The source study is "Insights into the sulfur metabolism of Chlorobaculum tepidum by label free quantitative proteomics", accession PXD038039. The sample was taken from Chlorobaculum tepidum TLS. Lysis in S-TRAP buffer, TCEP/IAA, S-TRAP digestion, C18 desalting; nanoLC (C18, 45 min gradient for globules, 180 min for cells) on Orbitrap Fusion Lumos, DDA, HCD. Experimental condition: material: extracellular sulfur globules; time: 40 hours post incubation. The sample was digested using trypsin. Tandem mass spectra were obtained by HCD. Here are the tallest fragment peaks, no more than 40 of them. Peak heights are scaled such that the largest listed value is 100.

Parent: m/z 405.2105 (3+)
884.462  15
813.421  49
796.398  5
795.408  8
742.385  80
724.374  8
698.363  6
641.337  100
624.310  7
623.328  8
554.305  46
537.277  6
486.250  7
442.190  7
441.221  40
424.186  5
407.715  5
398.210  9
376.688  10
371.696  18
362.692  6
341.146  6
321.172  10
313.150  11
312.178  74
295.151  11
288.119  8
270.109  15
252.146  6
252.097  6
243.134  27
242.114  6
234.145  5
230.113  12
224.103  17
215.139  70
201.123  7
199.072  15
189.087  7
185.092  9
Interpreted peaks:
312.178: y2 +HR
441.221: y3 +E
554.305: y4 +L
641.337: y5 +S
321.172: y5++
742.385: y6 +T
371.696: y6++
813.421: y7 +A
884.462: y8 +A
486.250: y9++ +S
243.134: b2 +LE
295.151: y2-NH3
537.277: y4-NH3
623.328: y5-H2O
624.310: y5-NH3
724.374: y6-H2O
362.692: y6-H2O++
795.408: y7-H2O
796.398: y7-NH3
398.210: y7-H2O++
215.139: a2
189.087: int(TS)
201.123: int(SL)
230.113: int(SAA)
270.109: int(ESA-H2O)
288.119: int(ESA)
Call: LESAATSLEHR 0.99
Modified residues: none
Formula: C50H84N16O19
Intensity explained: 85%
Protein match: Exonuclease SbcC (sbcC, Q8KDA7)
Protein positions: 960-970
Taxon: Chlorobaculum tepidum
Observed mass: 1212.610 Da